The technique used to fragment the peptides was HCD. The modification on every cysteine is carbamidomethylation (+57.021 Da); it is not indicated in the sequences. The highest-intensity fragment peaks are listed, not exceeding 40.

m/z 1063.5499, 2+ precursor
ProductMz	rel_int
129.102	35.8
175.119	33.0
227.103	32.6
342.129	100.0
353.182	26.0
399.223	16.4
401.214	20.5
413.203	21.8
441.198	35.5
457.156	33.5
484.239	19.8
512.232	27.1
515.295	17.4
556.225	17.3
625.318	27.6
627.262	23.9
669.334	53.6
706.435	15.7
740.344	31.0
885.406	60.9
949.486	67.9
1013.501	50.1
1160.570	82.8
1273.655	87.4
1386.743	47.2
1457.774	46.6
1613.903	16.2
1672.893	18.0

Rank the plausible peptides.
IDPEDVALLFKSEGPNPER
Posterior probability: 0.90

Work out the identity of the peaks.
175.12 y1, 227.10 int PE, 342.13 int DPE, 399.22 int DVAL, 401.21 y3, 441.20 int PEDV, 457.16 int DPED, 512.23 int PEDVA, 625.32 int PEDVAL, 669.33 y6, 740.34 b7, 885.41 y8, 949.49 y17++, 1013.50 y9, 1160.57 y10, 1273.66 y11, 1386.74 y12

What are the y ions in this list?
y1, y3, y6, y8, y9, y10, y11, y12 and y17.